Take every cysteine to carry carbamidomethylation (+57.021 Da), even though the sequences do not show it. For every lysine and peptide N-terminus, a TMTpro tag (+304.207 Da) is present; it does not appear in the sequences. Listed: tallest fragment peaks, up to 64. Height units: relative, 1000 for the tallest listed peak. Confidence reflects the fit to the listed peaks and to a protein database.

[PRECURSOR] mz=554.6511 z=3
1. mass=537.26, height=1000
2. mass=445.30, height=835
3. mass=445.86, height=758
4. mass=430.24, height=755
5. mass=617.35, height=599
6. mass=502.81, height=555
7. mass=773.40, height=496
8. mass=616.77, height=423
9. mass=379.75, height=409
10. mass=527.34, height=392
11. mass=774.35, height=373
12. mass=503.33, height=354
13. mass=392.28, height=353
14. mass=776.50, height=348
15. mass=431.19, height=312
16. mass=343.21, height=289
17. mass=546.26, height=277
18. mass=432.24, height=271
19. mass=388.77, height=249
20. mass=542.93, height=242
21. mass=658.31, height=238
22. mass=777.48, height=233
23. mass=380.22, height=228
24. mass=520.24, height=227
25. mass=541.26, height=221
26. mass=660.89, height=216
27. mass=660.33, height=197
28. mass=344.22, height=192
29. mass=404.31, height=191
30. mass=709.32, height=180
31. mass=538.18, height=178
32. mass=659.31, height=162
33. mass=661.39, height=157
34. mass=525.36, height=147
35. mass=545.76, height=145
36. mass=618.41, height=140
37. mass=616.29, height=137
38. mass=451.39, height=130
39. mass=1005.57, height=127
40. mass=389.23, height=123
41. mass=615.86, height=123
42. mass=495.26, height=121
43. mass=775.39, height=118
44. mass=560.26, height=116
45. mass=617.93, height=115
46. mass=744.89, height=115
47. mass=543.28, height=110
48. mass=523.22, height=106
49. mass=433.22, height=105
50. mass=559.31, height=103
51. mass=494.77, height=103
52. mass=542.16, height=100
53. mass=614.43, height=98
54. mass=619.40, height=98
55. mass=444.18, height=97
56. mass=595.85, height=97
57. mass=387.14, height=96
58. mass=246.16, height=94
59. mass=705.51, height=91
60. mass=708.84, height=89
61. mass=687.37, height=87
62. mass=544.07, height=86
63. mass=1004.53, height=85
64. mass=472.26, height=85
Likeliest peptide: SILSAIDVESPAR
Confidence: confident
Could also be: none in contention
Mods: only the fixed ones; Calculated monoisotopic mass: 1660.9320 Da; Precursor mass error: -0.3 ppm; Matched intensity: 37%; Cleavages seen: 10 of 12; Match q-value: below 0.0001; Protein match: Acetyltransferase (KY5_5843, A0A291QGN0); Position in protein: 131-143; Taxon: Streptomyces formicae; Measured neutral mass: 1660.931 Da
Peak identities:
445.30,b6++
430.24,y4
617.35,b9++
502.81,b7++
773.40,y7
392.28,b1
776.50,b5
343.21,y3
658.31,y6
541.26,y5-H2O
660.33,b10++
744.89,b12++
559.31,y5
542.16,y5-H2O isotope
387.14,y7++
246.16,y2
705.51,b4
708.84,b11++
1004.53,b7

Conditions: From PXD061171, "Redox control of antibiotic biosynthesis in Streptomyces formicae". Species sampled: Streptomyces formicae. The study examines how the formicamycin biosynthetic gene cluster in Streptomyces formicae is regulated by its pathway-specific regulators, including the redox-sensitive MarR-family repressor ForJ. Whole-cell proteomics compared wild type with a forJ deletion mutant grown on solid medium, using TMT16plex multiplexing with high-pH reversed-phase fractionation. Sample details: material: whole-cell biomass; medium: SFM agar; time: 5 days growth. Protein cleavage by trypsin. Setup: Orbitrap Eclipse, CID. Expect fragment mass errors of up to 0.5 m/z.